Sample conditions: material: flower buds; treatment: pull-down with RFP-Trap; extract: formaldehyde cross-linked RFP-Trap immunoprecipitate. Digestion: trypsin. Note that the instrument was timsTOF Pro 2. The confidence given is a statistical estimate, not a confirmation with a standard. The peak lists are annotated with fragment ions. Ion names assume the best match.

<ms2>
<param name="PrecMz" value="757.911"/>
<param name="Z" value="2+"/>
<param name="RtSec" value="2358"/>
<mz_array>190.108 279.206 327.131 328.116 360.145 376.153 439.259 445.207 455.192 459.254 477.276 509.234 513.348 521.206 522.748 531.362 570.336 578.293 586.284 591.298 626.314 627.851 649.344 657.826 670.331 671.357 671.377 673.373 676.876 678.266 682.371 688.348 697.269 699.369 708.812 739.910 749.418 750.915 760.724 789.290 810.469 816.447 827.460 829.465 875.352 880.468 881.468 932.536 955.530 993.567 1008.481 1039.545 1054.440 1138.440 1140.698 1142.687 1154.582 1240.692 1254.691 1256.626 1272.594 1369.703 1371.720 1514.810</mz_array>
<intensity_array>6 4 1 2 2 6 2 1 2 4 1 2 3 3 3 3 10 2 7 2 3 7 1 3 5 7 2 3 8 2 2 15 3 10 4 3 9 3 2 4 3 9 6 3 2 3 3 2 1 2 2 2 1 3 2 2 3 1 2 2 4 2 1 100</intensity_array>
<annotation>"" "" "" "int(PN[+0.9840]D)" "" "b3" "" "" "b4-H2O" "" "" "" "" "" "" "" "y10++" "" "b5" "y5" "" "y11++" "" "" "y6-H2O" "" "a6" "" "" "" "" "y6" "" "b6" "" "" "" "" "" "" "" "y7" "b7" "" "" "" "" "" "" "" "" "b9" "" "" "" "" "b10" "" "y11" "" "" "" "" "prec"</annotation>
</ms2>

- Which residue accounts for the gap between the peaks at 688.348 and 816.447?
  A residue mass of 128.095, that of lysine (K), matches the observed gap of 128.099.

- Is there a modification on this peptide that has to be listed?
  Reportable modification: yes; deamidation on N9.

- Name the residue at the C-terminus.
  Lysine, i.e. K.

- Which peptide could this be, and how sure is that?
  YPDPLIKPN[+0.9840]DTIK
Confidence in the match: firm